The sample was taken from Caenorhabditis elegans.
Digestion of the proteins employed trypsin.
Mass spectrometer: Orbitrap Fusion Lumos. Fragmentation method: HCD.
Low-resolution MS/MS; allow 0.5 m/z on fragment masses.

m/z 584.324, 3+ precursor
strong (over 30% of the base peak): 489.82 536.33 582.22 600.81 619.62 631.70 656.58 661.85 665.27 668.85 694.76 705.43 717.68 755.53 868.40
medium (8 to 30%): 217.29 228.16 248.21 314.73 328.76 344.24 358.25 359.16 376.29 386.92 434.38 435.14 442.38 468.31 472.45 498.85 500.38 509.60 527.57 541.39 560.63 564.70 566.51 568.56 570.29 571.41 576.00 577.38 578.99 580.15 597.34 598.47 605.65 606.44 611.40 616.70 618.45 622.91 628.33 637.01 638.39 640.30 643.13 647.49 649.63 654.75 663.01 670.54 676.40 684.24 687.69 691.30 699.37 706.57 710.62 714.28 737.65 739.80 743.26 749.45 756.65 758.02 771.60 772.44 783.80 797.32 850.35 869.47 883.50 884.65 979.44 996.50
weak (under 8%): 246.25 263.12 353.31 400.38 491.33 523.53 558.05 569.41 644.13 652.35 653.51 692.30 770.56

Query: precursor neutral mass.
Result 1749.950 Da; calc: (m/z − 1.00728) × 3.

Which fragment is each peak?
248.21 y2 +TK, 376.29 y3 +Q, 618.45 y5 +EL, 705.43 y6 +S, 353.31 y6^2, 868.40 y7 +Y, 996.50 y8 +Q, 498.85 y8^2, 656.58 b6, 755.53 b7 +V, 883.50 b8 +Q, 442.38 b8^2, 631.70 b11^2 +YSE, 638.39 b6-H2O, 706.57 y6 isotope, 756.65 b7 isotope, 869.47 y7 isotope, 884.65 b8 isotope

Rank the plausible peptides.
{"ALKTIEVQYSELQTK": "firm"}

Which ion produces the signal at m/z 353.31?
The peak at m/z 353.31 comes from y6^2, that is, the last 6 residues (SELQTK), charge 2+.